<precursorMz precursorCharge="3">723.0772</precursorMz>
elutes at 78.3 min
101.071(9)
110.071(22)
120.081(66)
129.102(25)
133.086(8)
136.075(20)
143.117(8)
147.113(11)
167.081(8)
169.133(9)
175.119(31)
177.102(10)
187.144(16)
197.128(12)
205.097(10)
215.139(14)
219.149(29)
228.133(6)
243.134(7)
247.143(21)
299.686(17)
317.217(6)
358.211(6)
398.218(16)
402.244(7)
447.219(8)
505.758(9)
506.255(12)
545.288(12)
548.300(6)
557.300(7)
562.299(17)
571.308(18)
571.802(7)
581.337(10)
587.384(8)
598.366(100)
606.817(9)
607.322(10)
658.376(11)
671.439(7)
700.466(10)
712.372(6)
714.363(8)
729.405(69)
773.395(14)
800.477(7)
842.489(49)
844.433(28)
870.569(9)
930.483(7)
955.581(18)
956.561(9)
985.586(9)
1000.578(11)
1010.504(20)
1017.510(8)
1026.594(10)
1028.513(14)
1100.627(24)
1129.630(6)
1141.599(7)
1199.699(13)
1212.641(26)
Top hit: FIHFIDAPSLALIMPVVQR [near certain, 99%]
Modified residues: none; Chemical formula: C103H163N25O24S; Theoretical neutral mass: 2166.2024 Da; Bond coverage: 13 of 18; Protein match: Lethal (3) 80Fj, isoform A (l(3)80Fj, Q7PLL6); Residues: 1562-1580; Residues the ladder does not order: F1-H3, P8-S9, P15-V16, V17-Q18
Labelled peaks:
  101.071 immonium Q
  110.071 immonium H
  120.081 immonium F
  169.133 int. PV-CO
  175.119 y1+
  197.128 int. PV
  228.133 int. VQ
  299.686 y5++
  398.218 b3+
  402.244 y3+
  505.758 b9-H2O++
  545.288 b4+
  562.299 b10-H2O++
  571.308 b10++
  581.337 y5-NH3+
  598.366 y5+
  606.817 b11++
  607.322 b11++ isotope
  658.376 b5+
  712.372 y6-NH3+
  729.405 y6+
  773.395 b6+
  842.489 y7+
  844.433 b7+
  955.581 y8+
  1010.504 b9-H2O+
  1028.513 b9+
  1141.599 b10+
  1212.641 b11+
Probable second peptide in the scan: VFVDDGLISLIVR [z=2] - b2+ 247.143, y5+ 587.384, y6+ 700.466, y8+ 870.569, y10+ 1100.627, y11+ 1199.699

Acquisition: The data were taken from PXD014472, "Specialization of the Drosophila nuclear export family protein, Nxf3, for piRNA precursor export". Organism: Drosophila melanogaster. Sample conditions: strain: w1118; material: ovary; genotype: wild type (control); time: 3-5 days old; treatment: Nxf3 immunoprecipitation; extract: anti-Nxf3 immunoprecipitate, on-bead trypsin digest. The digesting enzyme was trypsin. Fragment spectra were generated by HCD and measured on Q Exactive HF.